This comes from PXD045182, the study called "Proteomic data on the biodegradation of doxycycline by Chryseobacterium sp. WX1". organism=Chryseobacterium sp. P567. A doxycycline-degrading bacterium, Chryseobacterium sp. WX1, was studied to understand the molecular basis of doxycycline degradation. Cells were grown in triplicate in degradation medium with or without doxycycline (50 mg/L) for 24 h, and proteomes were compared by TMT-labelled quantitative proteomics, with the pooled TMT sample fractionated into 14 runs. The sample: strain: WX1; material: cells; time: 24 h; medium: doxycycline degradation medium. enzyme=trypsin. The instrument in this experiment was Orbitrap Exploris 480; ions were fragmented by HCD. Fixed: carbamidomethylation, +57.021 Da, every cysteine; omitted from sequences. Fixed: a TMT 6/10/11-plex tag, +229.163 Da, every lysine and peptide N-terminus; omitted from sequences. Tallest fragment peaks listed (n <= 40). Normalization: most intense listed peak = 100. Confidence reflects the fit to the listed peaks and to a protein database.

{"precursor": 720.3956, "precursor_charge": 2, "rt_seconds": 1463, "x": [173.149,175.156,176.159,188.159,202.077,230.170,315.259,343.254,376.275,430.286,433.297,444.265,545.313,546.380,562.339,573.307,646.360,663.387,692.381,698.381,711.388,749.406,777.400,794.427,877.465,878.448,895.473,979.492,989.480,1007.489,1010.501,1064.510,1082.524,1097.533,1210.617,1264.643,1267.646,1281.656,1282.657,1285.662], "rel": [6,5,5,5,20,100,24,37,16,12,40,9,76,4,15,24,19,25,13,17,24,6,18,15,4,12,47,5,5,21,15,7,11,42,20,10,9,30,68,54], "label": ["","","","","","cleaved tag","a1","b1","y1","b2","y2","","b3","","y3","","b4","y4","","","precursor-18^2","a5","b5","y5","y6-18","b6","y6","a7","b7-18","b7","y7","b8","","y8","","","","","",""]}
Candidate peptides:
1. LSDTMTEGK | 0.99
Molecular formula: C55[13C]8H108N12[15N]2O21S | Monoisotopic mass: 1438.7743 Da | Mass error: +1.6 ppm | Explained intensity: 65% | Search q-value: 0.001 | Order not fixed by the main ion series: none